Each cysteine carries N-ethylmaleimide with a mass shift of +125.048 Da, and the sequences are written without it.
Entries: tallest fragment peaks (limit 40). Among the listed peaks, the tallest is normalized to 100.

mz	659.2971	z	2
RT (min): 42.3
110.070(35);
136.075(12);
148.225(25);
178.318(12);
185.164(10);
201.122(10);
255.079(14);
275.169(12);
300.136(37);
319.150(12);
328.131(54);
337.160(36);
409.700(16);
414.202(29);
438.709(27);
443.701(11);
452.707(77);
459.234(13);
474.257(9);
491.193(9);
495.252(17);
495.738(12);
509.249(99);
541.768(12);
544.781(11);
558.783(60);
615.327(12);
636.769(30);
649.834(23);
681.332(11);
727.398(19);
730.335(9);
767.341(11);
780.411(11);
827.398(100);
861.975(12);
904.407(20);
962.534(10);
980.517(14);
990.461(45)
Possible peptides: {"CVYPTSHTER": "strong"}
Modified residues: only the fixed ones | Mass error: -1.7 ppm | Intensity explained: 33% | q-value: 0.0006 | Order not shown by the fragments: C1-V2, P4-R10
Fragment matches:
827.398,y_7+
328.131,b_2+
990.461,y_8+
300.136,a_2+
110.070,immonium H
414.202,y_7++
495.738,y_8++
136.075,immonium Y
491.193,b_3+

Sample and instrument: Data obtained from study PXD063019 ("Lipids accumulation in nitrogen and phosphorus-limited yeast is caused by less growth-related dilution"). Species in the dataset: Yarrowia lipolytica and Rhodotorula toruloides. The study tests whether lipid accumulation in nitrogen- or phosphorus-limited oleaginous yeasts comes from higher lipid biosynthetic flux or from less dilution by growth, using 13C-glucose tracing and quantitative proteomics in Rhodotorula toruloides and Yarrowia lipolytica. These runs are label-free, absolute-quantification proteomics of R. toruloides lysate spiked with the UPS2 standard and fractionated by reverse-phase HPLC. Sample details: strain: IFO0880; material: cells; method: label-free data-dependent acquisition, Orbitrap Fusion Lumos. Enzyme used for proteolysis: trypsin. Fragmentation mode: HCD.